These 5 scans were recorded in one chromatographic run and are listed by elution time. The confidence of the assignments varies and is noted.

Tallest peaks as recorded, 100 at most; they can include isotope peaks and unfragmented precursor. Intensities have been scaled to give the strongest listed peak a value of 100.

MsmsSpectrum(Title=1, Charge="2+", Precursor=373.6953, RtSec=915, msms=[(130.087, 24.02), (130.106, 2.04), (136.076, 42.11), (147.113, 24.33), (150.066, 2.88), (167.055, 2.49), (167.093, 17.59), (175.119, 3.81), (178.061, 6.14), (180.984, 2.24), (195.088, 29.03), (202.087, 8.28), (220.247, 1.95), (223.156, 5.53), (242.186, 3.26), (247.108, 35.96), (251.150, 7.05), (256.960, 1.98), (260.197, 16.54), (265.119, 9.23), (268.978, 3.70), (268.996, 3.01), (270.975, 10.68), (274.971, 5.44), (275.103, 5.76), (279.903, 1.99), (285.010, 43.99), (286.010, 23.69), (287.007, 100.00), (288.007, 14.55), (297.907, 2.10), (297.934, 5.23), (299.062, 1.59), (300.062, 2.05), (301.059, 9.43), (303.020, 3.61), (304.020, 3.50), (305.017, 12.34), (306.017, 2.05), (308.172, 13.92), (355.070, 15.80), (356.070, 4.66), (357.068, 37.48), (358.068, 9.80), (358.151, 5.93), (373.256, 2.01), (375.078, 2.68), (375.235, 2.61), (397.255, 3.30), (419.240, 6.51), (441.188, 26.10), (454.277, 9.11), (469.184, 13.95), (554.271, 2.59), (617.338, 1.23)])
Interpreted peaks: nothing assigned
Match: not identified

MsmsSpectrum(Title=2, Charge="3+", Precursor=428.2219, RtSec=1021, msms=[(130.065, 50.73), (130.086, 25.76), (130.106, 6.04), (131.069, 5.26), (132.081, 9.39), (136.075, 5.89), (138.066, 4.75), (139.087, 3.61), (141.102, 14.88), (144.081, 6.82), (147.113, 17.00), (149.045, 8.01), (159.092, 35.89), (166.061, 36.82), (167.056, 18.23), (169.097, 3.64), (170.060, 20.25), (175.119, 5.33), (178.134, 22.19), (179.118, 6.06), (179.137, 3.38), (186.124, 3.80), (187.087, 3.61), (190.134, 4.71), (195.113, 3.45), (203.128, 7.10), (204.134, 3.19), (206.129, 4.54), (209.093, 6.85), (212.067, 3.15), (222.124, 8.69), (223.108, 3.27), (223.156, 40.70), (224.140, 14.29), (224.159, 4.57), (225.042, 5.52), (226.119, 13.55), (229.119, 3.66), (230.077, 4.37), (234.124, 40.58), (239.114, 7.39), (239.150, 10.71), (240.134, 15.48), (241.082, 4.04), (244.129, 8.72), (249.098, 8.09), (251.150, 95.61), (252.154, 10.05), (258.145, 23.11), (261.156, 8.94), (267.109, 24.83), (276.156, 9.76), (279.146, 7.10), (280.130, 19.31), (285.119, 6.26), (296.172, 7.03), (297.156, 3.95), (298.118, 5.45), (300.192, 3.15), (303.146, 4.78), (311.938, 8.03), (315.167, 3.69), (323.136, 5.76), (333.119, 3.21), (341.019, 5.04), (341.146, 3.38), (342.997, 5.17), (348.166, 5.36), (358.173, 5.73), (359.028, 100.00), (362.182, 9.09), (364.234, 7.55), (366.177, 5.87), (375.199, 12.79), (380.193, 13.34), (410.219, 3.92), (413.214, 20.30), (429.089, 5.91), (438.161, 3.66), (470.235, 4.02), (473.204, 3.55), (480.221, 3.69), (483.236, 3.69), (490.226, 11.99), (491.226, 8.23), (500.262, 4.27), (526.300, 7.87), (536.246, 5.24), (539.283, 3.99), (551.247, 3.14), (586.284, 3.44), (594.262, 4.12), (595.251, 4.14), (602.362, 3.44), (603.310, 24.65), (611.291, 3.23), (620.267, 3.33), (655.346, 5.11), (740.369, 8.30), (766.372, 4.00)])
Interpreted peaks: nothing assigned
Match: unidentified

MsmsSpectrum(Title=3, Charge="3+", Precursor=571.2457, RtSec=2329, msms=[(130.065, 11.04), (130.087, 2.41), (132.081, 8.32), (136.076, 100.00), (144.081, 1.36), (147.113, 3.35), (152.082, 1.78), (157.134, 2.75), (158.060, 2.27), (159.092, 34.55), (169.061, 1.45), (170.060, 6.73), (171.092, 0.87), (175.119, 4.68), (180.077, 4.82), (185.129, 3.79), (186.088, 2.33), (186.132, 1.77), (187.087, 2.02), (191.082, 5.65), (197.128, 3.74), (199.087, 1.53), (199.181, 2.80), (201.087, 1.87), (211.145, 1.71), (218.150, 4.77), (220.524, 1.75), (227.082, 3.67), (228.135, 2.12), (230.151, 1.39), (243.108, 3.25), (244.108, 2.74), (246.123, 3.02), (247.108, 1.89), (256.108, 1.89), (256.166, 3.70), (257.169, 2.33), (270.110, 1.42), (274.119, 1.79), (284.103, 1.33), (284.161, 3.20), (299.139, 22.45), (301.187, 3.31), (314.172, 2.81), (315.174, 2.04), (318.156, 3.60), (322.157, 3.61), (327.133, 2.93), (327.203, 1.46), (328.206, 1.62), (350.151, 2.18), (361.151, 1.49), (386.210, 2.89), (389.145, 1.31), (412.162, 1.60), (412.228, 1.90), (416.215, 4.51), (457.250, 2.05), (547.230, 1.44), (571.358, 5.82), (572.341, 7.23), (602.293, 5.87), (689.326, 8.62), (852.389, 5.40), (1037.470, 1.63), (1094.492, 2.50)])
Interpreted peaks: nothing assigned
Match: unknown

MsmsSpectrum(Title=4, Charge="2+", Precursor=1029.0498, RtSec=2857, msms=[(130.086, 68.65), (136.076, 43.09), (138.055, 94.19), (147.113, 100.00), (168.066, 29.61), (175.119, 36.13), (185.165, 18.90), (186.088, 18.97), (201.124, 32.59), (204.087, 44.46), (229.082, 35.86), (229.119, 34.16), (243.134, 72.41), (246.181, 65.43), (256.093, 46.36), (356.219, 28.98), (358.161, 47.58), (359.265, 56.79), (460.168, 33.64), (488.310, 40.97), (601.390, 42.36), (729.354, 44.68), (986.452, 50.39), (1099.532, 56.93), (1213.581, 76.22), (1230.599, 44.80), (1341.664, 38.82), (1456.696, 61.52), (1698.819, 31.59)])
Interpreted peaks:
y1-NH3	130.086
Y immonium	136.076
y1	147.113
y2	246.181
internal-LEL	356.219
y3	359.265
y4	488.310
y5	601.390
b11	1456.696
b13	1698.819
Match: ERWLYTGLWHNLELVK
Certainty: 55%

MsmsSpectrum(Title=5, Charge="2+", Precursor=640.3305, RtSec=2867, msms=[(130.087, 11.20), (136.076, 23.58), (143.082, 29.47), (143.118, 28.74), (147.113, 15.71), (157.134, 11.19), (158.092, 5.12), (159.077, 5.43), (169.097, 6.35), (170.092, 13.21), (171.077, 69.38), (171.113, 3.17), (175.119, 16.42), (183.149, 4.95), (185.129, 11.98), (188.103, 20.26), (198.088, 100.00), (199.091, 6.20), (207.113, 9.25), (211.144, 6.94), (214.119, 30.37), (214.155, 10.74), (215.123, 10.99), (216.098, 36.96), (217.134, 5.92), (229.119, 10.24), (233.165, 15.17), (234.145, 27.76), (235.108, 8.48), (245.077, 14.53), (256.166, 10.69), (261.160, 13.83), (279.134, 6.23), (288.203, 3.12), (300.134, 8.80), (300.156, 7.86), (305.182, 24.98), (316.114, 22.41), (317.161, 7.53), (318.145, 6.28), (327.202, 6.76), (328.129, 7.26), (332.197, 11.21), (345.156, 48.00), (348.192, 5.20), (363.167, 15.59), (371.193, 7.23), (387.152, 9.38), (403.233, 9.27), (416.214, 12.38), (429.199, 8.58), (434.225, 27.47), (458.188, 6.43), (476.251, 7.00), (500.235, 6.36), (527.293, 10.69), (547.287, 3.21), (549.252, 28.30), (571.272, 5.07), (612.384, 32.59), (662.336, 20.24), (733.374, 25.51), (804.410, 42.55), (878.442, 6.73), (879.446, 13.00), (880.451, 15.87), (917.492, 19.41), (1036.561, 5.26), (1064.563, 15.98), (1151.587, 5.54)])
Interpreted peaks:
y1-NH3	130.087
y1	147.113
y2	234.145
y3	305.182
y5	476.251
y6	547.287
b7	733.374
b8	804.410
Match: HSRPGPTANGASK
Certainty: 55%

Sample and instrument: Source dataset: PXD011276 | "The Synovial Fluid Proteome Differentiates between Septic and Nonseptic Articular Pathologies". The sample under study is from Equus caballus. Experimental condition: material: synovial fluid; health: healthy; collection: post mortem, abattoir; extract: ProteoMiner low-abundance protein enrichment, on-bead tryptic digest. Proteins were cut into peptides with trypsin. Instrument = Q Exactive.